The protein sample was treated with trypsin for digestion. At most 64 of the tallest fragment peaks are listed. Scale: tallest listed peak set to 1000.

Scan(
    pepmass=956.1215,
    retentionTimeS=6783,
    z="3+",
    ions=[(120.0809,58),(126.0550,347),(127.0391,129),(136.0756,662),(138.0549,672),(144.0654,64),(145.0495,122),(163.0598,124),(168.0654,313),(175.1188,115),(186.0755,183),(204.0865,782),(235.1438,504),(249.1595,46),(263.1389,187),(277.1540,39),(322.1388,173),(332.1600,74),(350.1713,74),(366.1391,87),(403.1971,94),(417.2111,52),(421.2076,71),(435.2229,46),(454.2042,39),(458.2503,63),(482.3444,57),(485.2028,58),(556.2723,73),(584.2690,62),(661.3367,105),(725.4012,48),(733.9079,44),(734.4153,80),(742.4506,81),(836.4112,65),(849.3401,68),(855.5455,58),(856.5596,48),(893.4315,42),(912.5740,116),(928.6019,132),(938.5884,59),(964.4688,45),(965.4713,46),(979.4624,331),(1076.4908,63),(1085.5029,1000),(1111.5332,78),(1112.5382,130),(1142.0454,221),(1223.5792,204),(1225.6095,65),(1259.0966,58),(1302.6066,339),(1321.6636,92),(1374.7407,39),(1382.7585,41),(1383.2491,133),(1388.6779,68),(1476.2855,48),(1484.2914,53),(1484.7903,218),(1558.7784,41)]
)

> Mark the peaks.
- 175.1188: y1 +R
- 458.2503: y3 +PW
- 742.4506: y5 +KR
- 1321.6636: y10
- 661.3367: y10^2
- 979.4624: y15^2
- 1085.5029: y17^2 +PD
- 1142.0454: y18^2 +I
- 1223.5792: y19^2 +Y
- 1259.0966: y20^2 +A
- 1302.6066: y21^2 +S
- 263.1389: b2 +YV
- 350.1713: b3 +S
- 421.2076: b4 +A
- 584.2690: b5 +Y
- 1076.4908: y17-H2O^2
- 332.1600: b3-H2O
- 403.1971: b4-H2O
- 235.1438: a2
- 556.2723: a5
- 249.1595: YI-CO internal
- 277.1540: YI internal
- 322.1388: SAY internal
- 435.2229: SAYI internal
- 136.0756: immonium Y

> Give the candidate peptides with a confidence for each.
YVSAYIPDATWYDYETGEKRPWR
Reliability: 0.99
Other possibilities: none

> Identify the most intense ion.
The peak at m/z 1085.5029 is the ion y17^2, which here means the last 17 residues (PDATWYDYETGEKRPWR), charge 2+.